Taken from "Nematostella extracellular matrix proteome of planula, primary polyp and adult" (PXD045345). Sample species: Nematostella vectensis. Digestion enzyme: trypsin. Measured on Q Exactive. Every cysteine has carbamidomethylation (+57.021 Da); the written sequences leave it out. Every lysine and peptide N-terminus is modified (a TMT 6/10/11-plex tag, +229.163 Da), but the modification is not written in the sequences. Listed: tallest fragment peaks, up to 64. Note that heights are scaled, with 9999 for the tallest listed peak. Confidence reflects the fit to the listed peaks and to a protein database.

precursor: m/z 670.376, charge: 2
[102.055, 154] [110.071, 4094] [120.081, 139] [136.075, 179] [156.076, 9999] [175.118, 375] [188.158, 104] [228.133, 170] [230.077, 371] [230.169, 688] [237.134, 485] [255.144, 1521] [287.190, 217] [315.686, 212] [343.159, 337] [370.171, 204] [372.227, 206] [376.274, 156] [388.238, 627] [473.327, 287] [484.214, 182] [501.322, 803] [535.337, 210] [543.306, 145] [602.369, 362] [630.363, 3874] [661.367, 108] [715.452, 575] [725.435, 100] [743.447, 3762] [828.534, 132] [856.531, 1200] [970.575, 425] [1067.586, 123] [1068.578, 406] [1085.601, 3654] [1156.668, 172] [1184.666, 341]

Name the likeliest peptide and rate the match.
GTIEIINDVH - 99%

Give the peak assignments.
* 102.055 = E immonium
* 110.071 = H immonium
* 156.076 = y1
* 228.133 = int. IN
* 230.077 = int. ND
* 230.169 = tag ion
* 237.134 = y2-H2O
* 255.144 = y2
* 287.190 = b1
* 343.159 = int. IND
* 370.171 = y3
* 388.238 = b2
* 473.327 = a3
* 484.214 = y4
* 501.322 = b3
* 602.369 = a4
* 630.363 = b4
* 661.367 = p-H2O++
* 715.452 = a5
* 725.435 = b5-H2O
* 743.447 = b5
* 828.534 = a6
* 856.531 = b6
* 970.575 = b7
* 1067.586 = b8-H2O
* 1068.578 = b8-NH3
* 1085.601 = b8
* 1156.668 = a9
* 1184.666 = b9

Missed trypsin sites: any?
Missed sites: 0.

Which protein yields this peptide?
60S acidic ribosomal protein P0 (NEMVEDRAFT_v1g237425, A7SQ36), residues 150 to 159.

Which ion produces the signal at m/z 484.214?
The ion y4 gives the peak at m/z 484.214; it corresponds to the last 4 residues (NDVH), charge 1+.

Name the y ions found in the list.
y1, y2, y3 and y4.